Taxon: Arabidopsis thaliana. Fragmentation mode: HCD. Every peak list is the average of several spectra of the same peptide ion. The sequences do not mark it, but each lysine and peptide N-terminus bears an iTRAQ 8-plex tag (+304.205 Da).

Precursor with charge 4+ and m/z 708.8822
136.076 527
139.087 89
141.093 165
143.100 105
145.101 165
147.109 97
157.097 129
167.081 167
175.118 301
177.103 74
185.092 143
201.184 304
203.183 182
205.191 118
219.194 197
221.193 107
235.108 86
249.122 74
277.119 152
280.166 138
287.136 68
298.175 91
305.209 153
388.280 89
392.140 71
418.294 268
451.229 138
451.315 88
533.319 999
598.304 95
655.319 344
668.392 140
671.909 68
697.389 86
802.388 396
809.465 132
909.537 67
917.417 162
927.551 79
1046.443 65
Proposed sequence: LDYLTKPSLFEDFGFFER
Posterior probability: 99%
Theoretical neutral mass: 2831.4995 Da | Cleavages seen: 11 of 17
Annotation: 136.08: Imm-Y | 157.10: internal PS-CO | 167.08: internal PS-H2O | 175.12: y1 | 185.09: internal PS | 249.12: internal FE-CO | 277.12: internal FE | 280.17: internal PSL-H2O | 287.14: y2-NH3 | 298.18: internal PSL | 305.21: tag ion | 392.14: internal FED | 418.29: b1 | 451.23: y3 | 533.32: b2 | 598.30: y4 | 655.32: y5 | 668.39: a3 | 671.91: b6++ | 802.39: y6 | 809.47: b4 | 917.42: y7 | 1046.44: y8